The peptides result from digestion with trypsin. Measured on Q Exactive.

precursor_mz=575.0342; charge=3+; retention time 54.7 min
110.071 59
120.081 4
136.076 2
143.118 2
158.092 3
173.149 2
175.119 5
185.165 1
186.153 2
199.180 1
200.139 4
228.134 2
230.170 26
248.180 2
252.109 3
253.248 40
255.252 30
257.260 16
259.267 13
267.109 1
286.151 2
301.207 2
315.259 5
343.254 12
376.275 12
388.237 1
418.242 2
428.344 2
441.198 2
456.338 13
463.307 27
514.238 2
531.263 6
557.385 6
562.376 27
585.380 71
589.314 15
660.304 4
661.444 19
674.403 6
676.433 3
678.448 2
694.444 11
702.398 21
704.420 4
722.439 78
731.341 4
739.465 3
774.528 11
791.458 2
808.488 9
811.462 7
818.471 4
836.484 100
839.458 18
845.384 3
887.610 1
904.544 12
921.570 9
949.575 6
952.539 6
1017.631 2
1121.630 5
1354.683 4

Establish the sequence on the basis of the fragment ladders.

Precursor record: m/z 575.0342 | charge 3+ | neutral mass 1722.081 Da.

y series, C-terminal end first, starting from the mass of water plus a proton (19.018):
y1 376.275: +357.257 = K(+229.16)
y2 463.307: +87.032 = S
y3 562.376: +99.069 = V
y4 661.444: +99.068 = V
y5 774.528: +113.084 = L/I
y6 887.610: +113.082 = L/I
Interval from the last y ion to the full peptide (MH+): 835.48 = a stretch of undetermined residues

Stepping through the b ions from the N-terminus, beginning from a proton (1.007):
b1 343.254: +342.247 = L/I with the terminal +229.16
b2 456.338: +113.084 = L/I
b3 585.380: +129.042 = E
b4 722.439: +137.059 = H
b5 836.484: +114.045 = N

We match the spectrum to (tmt)-IIEHNILVVSK(tmt), calculated mass 1722.081 Da. The ladders do not distinguish L from I.

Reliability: 0.99
What each peak is: 836.484 = b5, 722.439 = b4, 585.380 = b3, 110.071 = imm(H), 562.376 = y3, 463.307 = y2, 230.170 = intact tag, 661.444 = y4, 456.338 = b2, 376.275 = y1, 343.254 = b1, 774.528 = y5, 694.444 = a4, 808.488 = a5, 557.385 = a3, 315.259 = a1, 818.471 = b5-H2O, 200.139 = int(NI-CO), 252.109 = int(HN), 228.134 = int(NI), 428.344 = a2, 267.109 = int(EH), 887.610 = y6